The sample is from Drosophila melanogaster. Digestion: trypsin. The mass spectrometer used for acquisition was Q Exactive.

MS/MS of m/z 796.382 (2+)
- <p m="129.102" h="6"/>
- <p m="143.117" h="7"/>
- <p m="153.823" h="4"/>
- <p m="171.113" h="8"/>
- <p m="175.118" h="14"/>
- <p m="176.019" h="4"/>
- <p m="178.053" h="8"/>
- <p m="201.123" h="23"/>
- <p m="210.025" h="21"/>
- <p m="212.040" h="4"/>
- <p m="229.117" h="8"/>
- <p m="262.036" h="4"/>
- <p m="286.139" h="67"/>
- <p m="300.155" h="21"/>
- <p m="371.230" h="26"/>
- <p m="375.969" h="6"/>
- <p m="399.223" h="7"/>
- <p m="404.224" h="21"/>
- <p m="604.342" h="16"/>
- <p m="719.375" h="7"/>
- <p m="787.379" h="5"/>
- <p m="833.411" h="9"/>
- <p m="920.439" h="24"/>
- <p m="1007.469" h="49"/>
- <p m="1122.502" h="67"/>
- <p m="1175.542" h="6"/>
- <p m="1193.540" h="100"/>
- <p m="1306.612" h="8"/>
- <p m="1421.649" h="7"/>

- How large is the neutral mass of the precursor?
  1590.749 Da [(m/z − 1.00728) × 2].

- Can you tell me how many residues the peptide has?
  Residue count: 15.

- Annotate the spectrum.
  175.118 -> y1 +R | 404.224 -> y3 +TQ | 604.342 -> y5 +TV | 719.375 -> y6 +D | 833.411 -> y7 +N | 920.439 -> y8 +S | 1007.469 -> y9 +S | 1122.502 -> y10 +D | 1193.540 -> y11 +A | 1306.612 -> y12 +I | 1421.649 -> y13 +D | 171.113 -> b2 +VA | 286.139 -> b3 +D | 399.223 -> b4 +I | 143.117 -> a2 | 371.230 -> a4 | 787.379 -> precursor-H2O 2+ | 201.123 -> int. TV | 229.117 -> int. DI | 300.155 -> int. ADI

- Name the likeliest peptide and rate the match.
  - VADIADSSNDTVTQR | 99%

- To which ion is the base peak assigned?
  It is y11 at m/z 1193.540: the last 11 residues (ADSSNDTVTQR), charge 1+.

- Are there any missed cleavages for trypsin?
  The peptide contains none.

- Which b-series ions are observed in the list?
  b2, b3 and b4.